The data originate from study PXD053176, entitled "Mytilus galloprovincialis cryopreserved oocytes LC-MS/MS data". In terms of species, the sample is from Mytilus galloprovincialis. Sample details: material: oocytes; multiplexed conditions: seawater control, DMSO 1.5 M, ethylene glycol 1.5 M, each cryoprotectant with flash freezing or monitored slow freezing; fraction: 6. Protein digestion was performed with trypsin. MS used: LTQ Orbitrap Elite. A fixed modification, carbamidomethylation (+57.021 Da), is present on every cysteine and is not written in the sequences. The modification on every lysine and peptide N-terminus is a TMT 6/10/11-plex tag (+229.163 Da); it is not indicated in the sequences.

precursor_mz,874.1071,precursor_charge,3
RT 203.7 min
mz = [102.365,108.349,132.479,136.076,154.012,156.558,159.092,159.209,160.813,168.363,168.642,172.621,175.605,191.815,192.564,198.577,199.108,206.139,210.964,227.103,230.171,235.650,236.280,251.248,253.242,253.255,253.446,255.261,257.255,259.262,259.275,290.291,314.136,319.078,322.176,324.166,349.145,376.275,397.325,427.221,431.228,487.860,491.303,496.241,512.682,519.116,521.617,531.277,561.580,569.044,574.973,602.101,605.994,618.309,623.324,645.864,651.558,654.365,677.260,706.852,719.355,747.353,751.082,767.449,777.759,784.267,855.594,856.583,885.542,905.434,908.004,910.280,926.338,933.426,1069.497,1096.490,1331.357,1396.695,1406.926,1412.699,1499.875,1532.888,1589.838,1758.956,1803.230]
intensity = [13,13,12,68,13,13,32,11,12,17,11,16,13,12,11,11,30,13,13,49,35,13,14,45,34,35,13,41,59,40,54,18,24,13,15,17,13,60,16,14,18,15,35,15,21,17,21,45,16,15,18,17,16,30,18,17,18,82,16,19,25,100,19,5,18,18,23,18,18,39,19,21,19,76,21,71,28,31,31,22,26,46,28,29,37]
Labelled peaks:
- b4, 747.35
- y3, 654.37
- b5, 933.43
- b6, 1096.49
- imm(Y), 136.08
- y1, 376.28
- b2, 531.28
- a5, 905.43
- cleaved tag, 230.17
- y2, 491.30
- imm(W), 159.09
- b3, 618.31
- a4, 719.36
- int. SPE, 314.14
- int. ISPE, 427.22
- y4, 767.45
Peptide candidates:
* WDSEWYISPELSMLYDK - 99%
Molecular formula: C117[13C]8H180N22[15N]2O35S
Calculated monoisotopic mass: 2619.2973 Da
Error: +0.8 ppm
Explained intensity: 33%
Bond coverage: 9 of 16
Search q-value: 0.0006